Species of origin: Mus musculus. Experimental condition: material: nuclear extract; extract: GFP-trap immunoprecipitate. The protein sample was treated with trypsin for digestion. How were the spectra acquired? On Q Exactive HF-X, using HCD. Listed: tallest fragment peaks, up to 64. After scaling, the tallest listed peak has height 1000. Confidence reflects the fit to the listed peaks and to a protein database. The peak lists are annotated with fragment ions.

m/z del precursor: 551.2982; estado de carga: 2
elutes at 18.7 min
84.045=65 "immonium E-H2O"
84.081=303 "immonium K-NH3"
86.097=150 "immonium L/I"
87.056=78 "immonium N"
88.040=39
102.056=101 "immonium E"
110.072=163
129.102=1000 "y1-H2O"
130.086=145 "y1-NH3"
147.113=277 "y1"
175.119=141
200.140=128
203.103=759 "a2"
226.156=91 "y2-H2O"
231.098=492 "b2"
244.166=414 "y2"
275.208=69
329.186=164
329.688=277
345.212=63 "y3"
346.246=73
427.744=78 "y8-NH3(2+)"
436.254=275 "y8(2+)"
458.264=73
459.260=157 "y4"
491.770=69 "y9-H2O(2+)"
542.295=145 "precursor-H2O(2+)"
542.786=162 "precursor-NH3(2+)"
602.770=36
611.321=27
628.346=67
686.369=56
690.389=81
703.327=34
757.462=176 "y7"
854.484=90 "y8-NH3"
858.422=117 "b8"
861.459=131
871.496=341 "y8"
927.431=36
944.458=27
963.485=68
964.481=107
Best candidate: TENGLKNTPK
Posterior probability: 0.99
Elemental formula: C46H80N14O17; Error: -0.7 ppm; Share of listed intensity explained: 76%; Backbone bonds with an ion: 6 of 9; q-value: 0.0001; Order not fixed by the main ion series: T1-E2, G4-K6